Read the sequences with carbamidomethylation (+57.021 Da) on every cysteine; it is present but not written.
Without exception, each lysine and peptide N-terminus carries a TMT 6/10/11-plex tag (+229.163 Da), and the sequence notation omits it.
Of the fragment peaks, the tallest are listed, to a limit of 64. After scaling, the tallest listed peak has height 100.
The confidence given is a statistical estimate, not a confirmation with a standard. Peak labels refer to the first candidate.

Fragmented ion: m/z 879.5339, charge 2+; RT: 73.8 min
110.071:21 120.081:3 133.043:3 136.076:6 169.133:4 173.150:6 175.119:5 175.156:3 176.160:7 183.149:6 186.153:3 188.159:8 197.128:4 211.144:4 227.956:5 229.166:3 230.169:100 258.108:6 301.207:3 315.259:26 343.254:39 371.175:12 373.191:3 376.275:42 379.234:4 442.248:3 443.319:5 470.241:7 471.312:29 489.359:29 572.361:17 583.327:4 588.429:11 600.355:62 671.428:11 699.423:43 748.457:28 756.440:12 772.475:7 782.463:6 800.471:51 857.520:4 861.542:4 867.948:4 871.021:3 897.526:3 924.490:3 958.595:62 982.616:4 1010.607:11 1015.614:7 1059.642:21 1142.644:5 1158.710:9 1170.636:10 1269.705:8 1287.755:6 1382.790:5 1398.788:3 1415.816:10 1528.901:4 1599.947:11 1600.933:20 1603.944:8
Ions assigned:
mz,ion
133.043,Imm-C(cam)
183.149,internal PI-CO
211.144,internal PI
230.169,cleaved tag
258.108,internal QE
315.259,a1
343.254,b1
371.175,internal PIC
373.191,internal ICV
376.275,y1
443.319,a2
470.241,internal PICV
471.312,b2
489.359,y2
572.361,a3
583.327,b3-NH3
588.429,y3
600.355,b3
671.428,a4
699.423,b4
748.457,y4
772.475,a5
782.463,b5-H2O
800.471,b5
861.542,y5
871.021,precursor-NH3²⁺
897.526,b6
958.595,y6
982.616,a7
1010.607,b7
1059.642,y7
1142.644,a8
1158.710,y8
1170.636,b8
1269.705,b9
1287.755,y9
1382.790,b10
1398.788,y10-NH3
1415.816,y10
Ranking:
* IQEVTPICVLK 99%
Molecular formula: C74[13C]8H142N16[15N]2O21S; Monoisotopic mass: 1757.0527 Da; Share of listed intensity explained: 82%; Source protein: Xaa-Pro aminopeptidase ApepP (ApepP, Q9VJG0); Taxon: Drosophila melanogaster; Measured neutral mass: 1757.053 Da; Residues whose order the peaks leave open: none

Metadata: The sample derives from Drosophila melanogaster. Sample conditions: material: embryos; time: 18-24 h after egg laying; extract: anti-HA immunoprecipitation; mixed conditions: BRWD3-HA IP and Oregon-R control IP, 3 replicates each. Protease used: trypsin. The spectra come from Orbitrap Fusion, and fragmentation was by HCD.